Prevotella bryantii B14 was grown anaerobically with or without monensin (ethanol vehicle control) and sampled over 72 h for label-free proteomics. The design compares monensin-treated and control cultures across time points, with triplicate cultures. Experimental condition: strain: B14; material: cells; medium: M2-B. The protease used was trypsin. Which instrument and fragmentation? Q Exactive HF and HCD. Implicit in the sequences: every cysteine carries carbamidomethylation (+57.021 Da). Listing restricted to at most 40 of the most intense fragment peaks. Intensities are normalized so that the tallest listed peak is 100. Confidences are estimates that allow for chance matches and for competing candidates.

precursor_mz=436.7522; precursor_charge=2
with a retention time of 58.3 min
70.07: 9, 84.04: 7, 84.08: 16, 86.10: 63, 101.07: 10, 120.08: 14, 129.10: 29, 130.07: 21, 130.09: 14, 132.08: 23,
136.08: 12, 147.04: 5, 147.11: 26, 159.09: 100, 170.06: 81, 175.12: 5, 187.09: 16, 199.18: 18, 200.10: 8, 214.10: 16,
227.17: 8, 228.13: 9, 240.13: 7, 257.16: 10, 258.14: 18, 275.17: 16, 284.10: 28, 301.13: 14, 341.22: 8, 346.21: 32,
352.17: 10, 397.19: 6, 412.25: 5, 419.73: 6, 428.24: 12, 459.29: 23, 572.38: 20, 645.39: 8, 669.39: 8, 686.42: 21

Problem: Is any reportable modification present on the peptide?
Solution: No, none.

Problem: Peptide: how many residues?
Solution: The peptide has 7 residues.

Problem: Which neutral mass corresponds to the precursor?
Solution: Neutral mass: 871.490 Da; formula: (m/z − 1.00728) × 2.

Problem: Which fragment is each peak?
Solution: 147.11 y1 +K, 275.17 y2 +Q, 346.21 y3 +A, 459.29 y4 +L, 572.38 y5 +L, 686.42 y6 +N, 301.13 b2 +WN, 129.10 y1-H2O, 130.09 y1-NH3, 257.16 y2-H2O, 258.14 y2-NH3, 669.39 y6-NH3, 284.10 b2-NH3, 397.19 b3-NH3, 428.24 parent-NH3 2+, 199.18 internal LL-CO, 200.10 internal AQ, 227.17 internal LL, 228.13 internal NL, 341.22 internal NLL, 412.25 internal NLLA, 84.04 immonium Q-NH3, 84.08 immonium K-NH3, 86.10 immonium L/I, 101.07 immonium Q, 159.09 immonium W

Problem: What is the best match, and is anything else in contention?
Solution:
1. WNLLAQK	99%

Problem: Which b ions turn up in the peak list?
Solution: b2.

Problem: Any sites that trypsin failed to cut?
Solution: No missed sites.

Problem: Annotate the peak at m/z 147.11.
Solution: m/z 147.11 is labelled y1, which refers to the last residue (K), charge 1+.

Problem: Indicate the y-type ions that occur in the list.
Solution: y1, y2, y3, y4, y5 and y6.